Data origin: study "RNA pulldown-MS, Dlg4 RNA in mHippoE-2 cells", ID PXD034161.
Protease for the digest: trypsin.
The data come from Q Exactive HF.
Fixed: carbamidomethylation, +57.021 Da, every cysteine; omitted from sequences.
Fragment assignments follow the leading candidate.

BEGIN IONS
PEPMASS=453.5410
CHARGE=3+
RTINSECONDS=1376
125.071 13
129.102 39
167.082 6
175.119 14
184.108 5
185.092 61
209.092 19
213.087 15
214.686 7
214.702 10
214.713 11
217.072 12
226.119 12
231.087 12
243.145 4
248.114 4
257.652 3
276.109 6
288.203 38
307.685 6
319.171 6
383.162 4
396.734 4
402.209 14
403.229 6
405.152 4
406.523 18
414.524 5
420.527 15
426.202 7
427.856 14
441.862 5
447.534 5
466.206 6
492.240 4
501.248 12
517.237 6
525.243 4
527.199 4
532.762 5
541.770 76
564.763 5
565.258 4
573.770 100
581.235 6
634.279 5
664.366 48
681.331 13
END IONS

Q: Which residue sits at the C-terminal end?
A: R = arginine.

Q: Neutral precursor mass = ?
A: By the relation M = (m/z − 1.00728) × 3, M is 1357.601 Da.

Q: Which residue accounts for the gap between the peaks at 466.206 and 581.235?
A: It works out to 115.029, which fits aspartate (D) (residue mass 115.027).

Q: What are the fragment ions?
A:
- y1 +R, 175.119
- y3 +GS, 319.171
- y4 +M[Oxidation], 466.206
- y5 +D, 581.235
- y7 2+ +PS, 383.162
- y9 2+ +RQ, 525.243
- y10 2+ +P, 573.770
- b2 +DP, 213.087
- y4-CH4SO, 402.209
- y5-CH4SO, 517.237
- y10-CH4SO 2+, 541.770
- y10-H2O 2+, 564.763
- y10-NH3 2+, 565.258
- a2, 185.092
- parent-H2O 3+, 447.534
- int(PRQPSD), 681.331

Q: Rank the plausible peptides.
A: DPPRQPSDM[Oxidation]GSR (prob. 0.98)

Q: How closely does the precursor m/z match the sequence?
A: -2.4 ppm, based on a calculated m/z of 453.5421.

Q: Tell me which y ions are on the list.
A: y1, y3, y4, y5, y7, y9 and y10.